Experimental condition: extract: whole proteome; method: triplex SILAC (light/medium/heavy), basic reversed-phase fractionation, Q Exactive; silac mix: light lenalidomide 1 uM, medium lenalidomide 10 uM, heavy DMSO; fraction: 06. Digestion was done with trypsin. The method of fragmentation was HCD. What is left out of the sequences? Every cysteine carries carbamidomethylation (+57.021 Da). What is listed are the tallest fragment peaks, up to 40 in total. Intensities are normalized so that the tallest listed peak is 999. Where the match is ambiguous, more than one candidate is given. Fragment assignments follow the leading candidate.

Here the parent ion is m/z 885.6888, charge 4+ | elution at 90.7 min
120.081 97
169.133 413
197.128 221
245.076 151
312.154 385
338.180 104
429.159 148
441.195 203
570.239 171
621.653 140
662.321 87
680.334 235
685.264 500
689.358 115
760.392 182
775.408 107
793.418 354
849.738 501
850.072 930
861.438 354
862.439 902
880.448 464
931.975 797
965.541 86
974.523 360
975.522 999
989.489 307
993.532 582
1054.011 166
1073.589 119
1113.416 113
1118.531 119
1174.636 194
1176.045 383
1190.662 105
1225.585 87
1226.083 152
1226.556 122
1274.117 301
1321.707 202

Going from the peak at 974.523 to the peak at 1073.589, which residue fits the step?
A gap of 99.066 fits valine (V), residue mass 99.068.

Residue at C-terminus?
R = arginine.

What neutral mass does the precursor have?
The neutral mass is 3538.726 Da, from (m/z − 1.00728) × 4.

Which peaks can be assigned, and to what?
689.36 y(5), 760.39 y(6) +A, 861.44 y(7) +T, 974.52 y(8) +L, 1073.59 y(9) +V, 1174.64 y(10) +T, 1321.71 y(11) +F, 775.41 y(13)++ +DI, 931.98 y(16)++ +PSE, 621.65 y(16)+++, 989.49 y(17)++ +D, 1054.01 y(18)++ +E, 1118.53 y(19)++ +E, 1176.05 y(20)++ +D, 1225.59 y(21)++ +V, 849.74 y(22)+++ +P, 338.18 b(3) +ISH, 680.33 b(6) +LND, 793.42 b(7) +L, 880.45 b(8) +S, 993.53 b(9) +I, 662.32 b(6)-H2O, 862.44 b(8)-H2O, 975.52 b(9)-H2O, 965.54 a(9), 169.13 internal PV-CO, 197.13 internal PV, 245.08 internal DE, 312.15 internal PVD, 429.16 internal EDPS, 441.20 internal PVDE, 570.24 internal PVDEE, 685.26 internal PVDEED, 120.08 immonium F, 850.07 y(22)+++ iso1, 1226.08 y(21)++ iso1

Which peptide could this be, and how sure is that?
ISHLNDLSIPVDEEDPSEDIFTVLTAEEKQR
Assignment confidence: 0.99

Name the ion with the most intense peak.
Peak m/z 975.522 -> b(9)-H2O: the first 9 residues (ISHLNDLSI), charge 1+ after loss of water.

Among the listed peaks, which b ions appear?
b3, b6, b7, b8 and b9.

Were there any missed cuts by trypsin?
1: after K29.

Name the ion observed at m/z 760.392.
Peak at m/z 760.392, assigned y(6): the last 6 residues (AEEKQR), charge 1+.